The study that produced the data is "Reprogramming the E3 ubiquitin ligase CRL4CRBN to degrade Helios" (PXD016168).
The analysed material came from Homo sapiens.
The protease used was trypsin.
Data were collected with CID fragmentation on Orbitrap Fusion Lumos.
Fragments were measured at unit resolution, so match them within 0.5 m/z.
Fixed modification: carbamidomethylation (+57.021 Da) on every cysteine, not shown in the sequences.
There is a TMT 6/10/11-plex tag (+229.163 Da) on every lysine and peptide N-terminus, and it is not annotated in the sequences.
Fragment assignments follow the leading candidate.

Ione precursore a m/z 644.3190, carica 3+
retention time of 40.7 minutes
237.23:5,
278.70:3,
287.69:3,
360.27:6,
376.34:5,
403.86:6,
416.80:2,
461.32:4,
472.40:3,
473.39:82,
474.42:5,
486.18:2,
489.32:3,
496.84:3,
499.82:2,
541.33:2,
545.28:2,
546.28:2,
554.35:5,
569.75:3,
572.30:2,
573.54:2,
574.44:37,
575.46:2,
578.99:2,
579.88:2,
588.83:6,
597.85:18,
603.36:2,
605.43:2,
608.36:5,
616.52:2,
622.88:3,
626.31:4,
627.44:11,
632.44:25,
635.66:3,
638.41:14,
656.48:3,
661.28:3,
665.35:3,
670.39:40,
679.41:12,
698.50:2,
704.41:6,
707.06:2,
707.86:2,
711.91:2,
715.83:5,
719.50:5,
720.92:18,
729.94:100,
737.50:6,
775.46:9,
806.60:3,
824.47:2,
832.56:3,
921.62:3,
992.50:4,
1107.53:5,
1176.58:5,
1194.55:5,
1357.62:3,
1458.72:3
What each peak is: 376.34 [y1 +K], 473.39 [y2 +P], 237.23 [y2^2], 574.44 [y3 +T], 737.50 [y4 +Y], 824.47 [y5 +S], 578.99 [y8^2 +GCD], 489.32 [b2 +CV], 603.36 [b4 +GG], 704.41 [b5 +T], 775.46 [b6 +A], 832.56 [b7 +G], 416.80 [b7^2], 992.50 [b8 +C], 496.84 [b8^2], 1107.53 [b9 +D], 554.35 [b9^2], 1194.55 [b10 +S], 597.85 [b10^2], 1357.62 [b11 +Y], 679.41 [b11^2], 1458.72 [b12 +T], 729.94 [b12^2], 719.50 [y4-18], 806.60 [y5-18], 921.62 [y6-18], 1176.58 [b10-18], 588.83 [b10-18^2], 670.39 [b11-18^2], 720.92 [b12-18^2], 461.32 [a2], 638.41 [p-18^3], 474.42 [y2 isotope], 575.46 [y3 isotope]
Assignment: CVGGTAGCDSYTPK (confidence 99%)
Elemental formula: C75[13C]8H133N19[15N]2O27S2
Monoisotopic mass: 1929.9330 Da
Precursor mass error: +1.1 ppm
Intensity explained: 79%
Bonds covered: 11 of 13
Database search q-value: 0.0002
Protein: Store-operated calcium entry-associated regulatory factor (SARAF, Q96BY9)
Organism: Homo sapiens
Precursor neutral mass: 1929.935 Da
Residues whose order the peaks leave open: C1-V2